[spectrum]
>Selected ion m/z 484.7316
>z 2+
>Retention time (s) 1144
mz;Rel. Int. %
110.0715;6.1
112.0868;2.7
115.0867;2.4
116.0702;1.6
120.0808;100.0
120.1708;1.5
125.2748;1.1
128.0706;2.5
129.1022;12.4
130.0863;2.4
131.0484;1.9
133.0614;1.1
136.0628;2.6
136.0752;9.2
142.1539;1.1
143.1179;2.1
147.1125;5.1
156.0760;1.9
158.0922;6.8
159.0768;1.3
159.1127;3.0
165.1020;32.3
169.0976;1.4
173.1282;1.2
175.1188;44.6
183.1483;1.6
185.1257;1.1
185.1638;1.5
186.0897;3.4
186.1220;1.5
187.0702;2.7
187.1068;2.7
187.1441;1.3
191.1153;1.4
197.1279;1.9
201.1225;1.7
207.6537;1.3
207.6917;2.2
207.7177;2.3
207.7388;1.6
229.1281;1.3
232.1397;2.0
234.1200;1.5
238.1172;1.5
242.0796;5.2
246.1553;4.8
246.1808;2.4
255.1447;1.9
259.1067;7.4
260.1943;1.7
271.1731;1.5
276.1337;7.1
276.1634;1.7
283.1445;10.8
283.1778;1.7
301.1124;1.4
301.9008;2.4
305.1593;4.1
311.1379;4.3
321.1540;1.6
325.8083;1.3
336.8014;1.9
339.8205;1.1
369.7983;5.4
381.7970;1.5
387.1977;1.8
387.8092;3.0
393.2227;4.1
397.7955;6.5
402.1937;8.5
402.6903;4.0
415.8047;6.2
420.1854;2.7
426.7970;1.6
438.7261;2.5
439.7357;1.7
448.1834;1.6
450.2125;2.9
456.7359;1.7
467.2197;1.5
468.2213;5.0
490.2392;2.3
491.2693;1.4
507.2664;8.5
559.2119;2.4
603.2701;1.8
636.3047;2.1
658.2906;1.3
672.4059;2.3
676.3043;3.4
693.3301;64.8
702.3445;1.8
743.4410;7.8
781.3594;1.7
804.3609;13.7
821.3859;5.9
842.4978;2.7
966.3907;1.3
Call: FQGENFAR (confident, 99%)
Modified residues: none
Elemental formula: C43H61N13O13
Mass error: -2.6 ppm
Intensity explained: 56%
Bonds covered: 7 of 7
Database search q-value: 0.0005
Observed mass: 967.449 Da
Residues the ladder does not order: none
Fragment ions:
112.0868 immonium R-NH3
120.0808 immonium F
158.0922 y1-NH3
159.0768 int. GE-CO
175.1188 y1
187.0702 int. GE
229.1281 y2-NH3
246.1553 y2
259.1067 b2-NH3
276.1337 b2
301.1124 int. GEN
305.1593 a3
393.2227 y3
402.1937 y7-H2O 2+
448.1834 int. GENF
490.2392 y4-NH3
507.2664 y4
559.2119 b5-NH3
636.3047 y5
676.3043 y6-NH3
693.3301 y6
804.3609 y7-NH3
821.3859 y7

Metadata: Enzyme used for proteolysis: trypsin. Mass spectrometer: Q Exactive. Fragmentation method: HCD.